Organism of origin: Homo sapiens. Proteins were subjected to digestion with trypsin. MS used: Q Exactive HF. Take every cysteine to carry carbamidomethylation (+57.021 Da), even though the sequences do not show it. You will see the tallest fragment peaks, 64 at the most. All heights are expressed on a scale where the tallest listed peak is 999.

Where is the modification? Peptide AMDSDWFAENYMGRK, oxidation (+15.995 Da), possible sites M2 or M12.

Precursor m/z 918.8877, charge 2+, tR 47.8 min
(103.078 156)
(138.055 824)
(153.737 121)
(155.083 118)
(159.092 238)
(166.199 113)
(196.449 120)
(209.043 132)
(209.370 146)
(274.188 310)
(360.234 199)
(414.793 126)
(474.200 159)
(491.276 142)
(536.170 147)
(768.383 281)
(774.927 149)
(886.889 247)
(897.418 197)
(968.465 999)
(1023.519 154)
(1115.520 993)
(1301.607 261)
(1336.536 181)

The modified residue is M2: AM[+15.9949]DSDWFAENYMGRK. y6 at 768.383, y8 at 968.465 and y9 at 1115.520 can be matched with the modification on M2, but not with it on M12.

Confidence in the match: 0.99
Peaks accounted for:
  155.083 b2-64
  159.092 W immonium
  360.234 y3
  491.276 y4
  536.170 b5
  768.383 y6
  886.889 precursor-64^2
  897.418 y7
  968.465 y8
  1115.520 y9
  1301.607 y10